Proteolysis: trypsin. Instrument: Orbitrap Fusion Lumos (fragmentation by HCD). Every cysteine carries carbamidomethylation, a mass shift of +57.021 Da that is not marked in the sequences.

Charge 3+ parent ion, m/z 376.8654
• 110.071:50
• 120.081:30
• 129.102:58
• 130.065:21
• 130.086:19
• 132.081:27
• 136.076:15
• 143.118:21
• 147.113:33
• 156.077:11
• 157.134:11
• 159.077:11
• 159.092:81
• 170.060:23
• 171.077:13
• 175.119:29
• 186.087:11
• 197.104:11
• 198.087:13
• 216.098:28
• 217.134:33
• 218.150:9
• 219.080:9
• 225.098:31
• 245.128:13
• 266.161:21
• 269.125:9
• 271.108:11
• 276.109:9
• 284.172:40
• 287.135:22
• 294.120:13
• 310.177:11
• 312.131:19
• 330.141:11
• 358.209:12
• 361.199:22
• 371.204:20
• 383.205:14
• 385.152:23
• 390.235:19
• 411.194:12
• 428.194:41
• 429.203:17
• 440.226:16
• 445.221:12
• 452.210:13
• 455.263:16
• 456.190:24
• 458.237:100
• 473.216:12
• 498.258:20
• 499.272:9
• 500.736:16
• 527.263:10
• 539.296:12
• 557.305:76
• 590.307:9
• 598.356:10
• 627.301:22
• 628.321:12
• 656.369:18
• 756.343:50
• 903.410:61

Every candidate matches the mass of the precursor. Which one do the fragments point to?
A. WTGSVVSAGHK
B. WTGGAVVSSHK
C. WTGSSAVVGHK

WTGGAVVSSHK (B). b and y ions with a match: 2 for A, 7 for B and 2 for C.

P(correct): 99%
Peak assignments:
m/z 147.113: y1 +K
m/z 284.172: y2 +H
m/z 371.204: y3 +S
m/z 458.237: y4 +S
m/z 557.305: y5 +V
m/z 656.369: y6 +V
m/z 473.216: b5
m/z 129.102: y1-H2O
m/z 130.086: y1-NH3
m/z 266.161: y2-H2O
m/z 440.226: y4-H2O
m/z 539.296: y5-H2O
m/z 445.221: a5
m/z 186.087: GGA internal
m/z 198.087: TGG-H2O internal
m/z 216.098: TGG internal
m/z 287.135: TGGA internal
m/z 294.120: SSH-H2O internal
m/z 312.131: SSH internal
m/z 110.071: imm(H)
m/z 159.092: imm(W)